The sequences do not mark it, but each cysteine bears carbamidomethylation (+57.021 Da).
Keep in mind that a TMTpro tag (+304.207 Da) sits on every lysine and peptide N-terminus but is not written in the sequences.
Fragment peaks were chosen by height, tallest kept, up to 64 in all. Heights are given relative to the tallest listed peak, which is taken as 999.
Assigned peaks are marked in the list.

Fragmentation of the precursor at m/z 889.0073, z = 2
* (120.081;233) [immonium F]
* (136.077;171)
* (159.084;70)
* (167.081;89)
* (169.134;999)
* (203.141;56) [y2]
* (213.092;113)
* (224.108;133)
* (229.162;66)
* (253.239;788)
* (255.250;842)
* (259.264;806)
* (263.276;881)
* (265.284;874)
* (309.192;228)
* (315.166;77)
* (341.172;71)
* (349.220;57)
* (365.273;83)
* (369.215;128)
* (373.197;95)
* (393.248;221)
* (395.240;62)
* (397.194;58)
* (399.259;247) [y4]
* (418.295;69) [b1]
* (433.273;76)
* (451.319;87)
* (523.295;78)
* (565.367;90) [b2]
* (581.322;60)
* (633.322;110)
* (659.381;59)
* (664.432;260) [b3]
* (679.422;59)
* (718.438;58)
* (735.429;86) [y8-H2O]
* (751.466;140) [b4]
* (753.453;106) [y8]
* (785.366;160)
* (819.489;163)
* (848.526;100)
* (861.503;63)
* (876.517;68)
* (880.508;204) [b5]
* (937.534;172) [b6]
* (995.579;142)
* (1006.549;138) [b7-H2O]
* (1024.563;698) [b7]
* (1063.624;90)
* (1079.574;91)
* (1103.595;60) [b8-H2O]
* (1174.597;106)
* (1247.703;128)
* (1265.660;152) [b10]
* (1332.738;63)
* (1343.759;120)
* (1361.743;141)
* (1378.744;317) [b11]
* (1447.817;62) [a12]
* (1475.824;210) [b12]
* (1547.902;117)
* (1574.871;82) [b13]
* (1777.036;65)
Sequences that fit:
- LFVSEGSPGSLPVLA (99%)
Modified residues: only the fixed ones
Molecular formula: C76[13C]7H134N16[15N]2O24
Calculated mass: 1775.9994 Da
Precursor mass error: +0.4 ppm
Bonds covered: 11 of 14
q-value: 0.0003
Protein match: Methionine--tRNA ligase, cytoplasmic (Mars1, G3HW44)
Location: 3-17
Protein's organism: Cricetulus griseus

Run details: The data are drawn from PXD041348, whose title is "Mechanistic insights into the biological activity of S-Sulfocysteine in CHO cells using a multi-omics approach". Organism: Cricetulus griseus. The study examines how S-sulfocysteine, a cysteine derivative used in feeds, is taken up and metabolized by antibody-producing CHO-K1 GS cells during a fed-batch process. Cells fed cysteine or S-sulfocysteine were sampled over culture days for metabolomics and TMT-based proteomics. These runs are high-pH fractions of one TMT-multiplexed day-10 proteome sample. Sample conditions: run type: fraction series; strain: CHO-K1 GS; material: cells; extract: tryptic peptides, high pH reversed-phase fraction; fraction: fraction 3. The proteins underwent trypsin digestion. Acquisition instrument: timsTOF Pro.